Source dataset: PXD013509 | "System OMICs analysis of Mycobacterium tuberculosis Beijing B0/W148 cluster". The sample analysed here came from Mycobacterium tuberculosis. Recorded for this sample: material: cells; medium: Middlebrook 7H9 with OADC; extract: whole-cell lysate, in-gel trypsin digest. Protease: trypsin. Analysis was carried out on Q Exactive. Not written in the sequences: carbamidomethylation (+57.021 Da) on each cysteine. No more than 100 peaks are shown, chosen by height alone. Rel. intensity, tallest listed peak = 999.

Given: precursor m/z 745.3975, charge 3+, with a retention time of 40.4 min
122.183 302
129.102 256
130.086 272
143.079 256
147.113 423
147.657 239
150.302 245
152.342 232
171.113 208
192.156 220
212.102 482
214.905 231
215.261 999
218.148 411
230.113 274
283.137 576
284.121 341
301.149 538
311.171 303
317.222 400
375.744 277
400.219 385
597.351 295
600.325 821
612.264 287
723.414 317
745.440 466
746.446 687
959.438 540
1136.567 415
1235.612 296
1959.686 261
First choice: AASAVVSGGPDIRPALGDPADVAK, 90%
Molecular formula: C96H160N28O33; Theoretical neutral mass: 2233.1703 Da; Mass error: +0.2 ppm; Share of listed intensity explained: 46%; Bonds covered: 8 of 23; Taxon: Mycobacterium tuberculosis; Measured neutral mass: 2233.171 Da
Peak annotations:
  129.102 y1-H2O
  130.086 y1-NH3
  143.079 b2
  147.113 y1
  171.113 int(AV)
  212.102 b3-H2O
  218.148 y2
  230.113 b3
  283.137 b4-H2O
  284.121 int(DPA)
  301.149 b4
  317.222 y3
  400.219 b5
  600.325 y6